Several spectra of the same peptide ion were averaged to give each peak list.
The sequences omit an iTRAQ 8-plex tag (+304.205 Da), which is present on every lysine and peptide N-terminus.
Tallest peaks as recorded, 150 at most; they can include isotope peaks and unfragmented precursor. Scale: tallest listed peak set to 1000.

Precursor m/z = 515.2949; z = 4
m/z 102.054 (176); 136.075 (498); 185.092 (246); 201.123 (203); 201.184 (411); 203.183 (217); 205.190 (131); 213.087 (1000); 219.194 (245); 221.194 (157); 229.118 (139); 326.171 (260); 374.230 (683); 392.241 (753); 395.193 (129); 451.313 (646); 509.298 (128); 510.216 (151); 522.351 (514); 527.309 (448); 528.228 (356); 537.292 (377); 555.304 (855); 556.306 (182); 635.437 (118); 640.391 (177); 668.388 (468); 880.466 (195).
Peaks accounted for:
int(PD) 213.087
b2 555.304
b1 392.241
y4-NH3++ 374.230
y1 451.313
y2 522.351
imm. Y 136.075
b3 668.388
a2 527.309
b2-H2O 537.292
int(PDLSD) 528.228
int(LPD) 326.171
int(PD-CO) 185.092
int(LS) 201.123
b5 880.466
b2 iso1 556.306
a3 640.391
imm. E 102.054
int(DL) 229.118
y3 635.437
Candidate: SYLPDLSDVELAK [0.99]
Modifications: only the fixed ones | Calculated mass: 2057.1506 Da | Share of listed intensity explained: 84%

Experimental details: The sample originates from Arabidopsis thaliana. The fragments were produced by HCD.